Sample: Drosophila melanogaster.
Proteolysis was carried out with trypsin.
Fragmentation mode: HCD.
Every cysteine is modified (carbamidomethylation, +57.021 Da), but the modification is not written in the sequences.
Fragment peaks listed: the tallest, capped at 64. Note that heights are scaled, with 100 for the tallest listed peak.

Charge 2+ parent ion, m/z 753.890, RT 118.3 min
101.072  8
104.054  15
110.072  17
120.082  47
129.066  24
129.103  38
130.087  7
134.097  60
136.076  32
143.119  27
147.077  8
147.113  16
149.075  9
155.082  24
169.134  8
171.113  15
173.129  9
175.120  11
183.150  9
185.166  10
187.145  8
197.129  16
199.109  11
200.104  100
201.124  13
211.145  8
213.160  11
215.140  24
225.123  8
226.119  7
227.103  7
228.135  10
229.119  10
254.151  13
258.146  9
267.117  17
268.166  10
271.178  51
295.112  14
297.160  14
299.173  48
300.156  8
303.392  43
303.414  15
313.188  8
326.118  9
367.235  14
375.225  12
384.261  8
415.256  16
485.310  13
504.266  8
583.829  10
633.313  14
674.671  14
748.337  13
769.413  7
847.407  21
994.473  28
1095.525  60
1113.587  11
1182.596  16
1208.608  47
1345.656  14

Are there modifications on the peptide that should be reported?
No, none.

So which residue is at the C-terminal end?
Lysine, K.

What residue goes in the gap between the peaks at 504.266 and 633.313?
The residue matching the gap of 129.047 is glutamate (E), residue mass 129.043.

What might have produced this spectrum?
GAAVITFVDEEVEK
Posterior probability: 99%

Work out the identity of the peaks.
200.10 b3; 1095.53 y9; 271.18 a4; 299.17 b4; 1208.61 y10; 120.08 F immonium; 129.10 y1-H2O; 994.47 y8; 129.07 b2; 847.41 y7; 147.11 y1; 633.31 y5; 748.34 y6; 375.23 y3; 258.15 y2-H2O; 101.07 a2; 504.27 y4; 130.09 y1-NH3

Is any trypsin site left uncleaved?
No.

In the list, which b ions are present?
b2, b3 and b4.

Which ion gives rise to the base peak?
That peak, m/z 200.104, is b3: the first 3 residues (GAA), charge 1+.

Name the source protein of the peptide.
GM14617p (Mccc1, Q9V9T5), residues 685 to 698.